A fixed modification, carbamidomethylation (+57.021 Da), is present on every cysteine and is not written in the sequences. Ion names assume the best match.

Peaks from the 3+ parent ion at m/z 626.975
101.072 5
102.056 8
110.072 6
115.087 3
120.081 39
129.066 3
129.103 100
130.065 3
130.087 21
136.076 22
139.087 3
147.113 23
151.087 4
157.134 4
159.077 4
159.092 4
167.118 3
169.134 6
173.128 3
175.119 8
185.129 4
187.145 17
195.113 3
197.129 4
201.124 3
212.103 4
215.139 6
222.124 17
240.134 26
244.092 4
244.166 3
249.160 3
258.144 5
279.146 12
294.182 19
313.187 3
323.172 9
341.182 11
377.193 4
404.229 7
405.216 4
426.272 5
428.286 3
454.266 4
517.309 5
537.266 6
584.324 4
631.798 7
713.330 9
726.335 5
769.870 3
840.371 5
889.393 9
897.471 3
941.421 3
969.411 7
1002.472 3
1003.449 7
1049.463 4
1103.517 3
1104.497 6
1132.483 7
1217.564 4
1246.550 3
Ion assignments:
147.113  y_1
294.182  y_2
537.266  y_4
1049.463  y_8
631.798  y_10(2+)
713.330  y_11(2+)
769.870  y_12(2+)
240.134  b_2
341.182  b_3
454.266  b_4
129.103  y_1-H2O
130.087  y_1-NH3
405.216  y_3-H2O
222.124  b_2-H2O
323.172  b_3-H2O
313.187  a_3
426.272  a_4
187.145  TL-CO internal
197.129  TL-H2O internal
212.103  PN internal
215.139  TL internal
244.092  NE internal
377.193  YGR internal
101.072  imm. Q
102.056  imm. E
120.081  imm. F
136.076  imm. Y
159.092  imm. W
Matches: {"[-17.0265]-QKTLYGRPNWDNEFK": "99%"}
Chemical formula: C86H123N23O25
Share of listed intensity explained: 70%
Cleavages seen: 8 of 14
Protein's organism: Homo sapiens
Observed mass: 1877.903 Da
Order taken from the database: Q1-K2, G6-R7, P8-D11, N12-E13

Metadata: The sample under study is from Homo sapiens. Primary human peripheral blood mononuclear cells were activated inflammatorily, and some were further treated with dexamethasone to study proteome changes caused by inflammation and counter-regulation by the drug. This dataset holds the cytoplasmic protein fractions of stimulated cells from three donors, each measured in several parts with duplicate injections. Cytoplasmic protein fraction of PBMCs, tryptic digestion, shotgun LC-MS/MS on a Q Exactive. The sample: material: peripheral blood mononuclear cells; treatment: inflammatory stimulation; extract: cytoplasmic protein fraction; method: Q Exactive, shotgun LC-MS/MS. Proteins were proteolysed with trypsin. MS/MS fragmentation: HCD.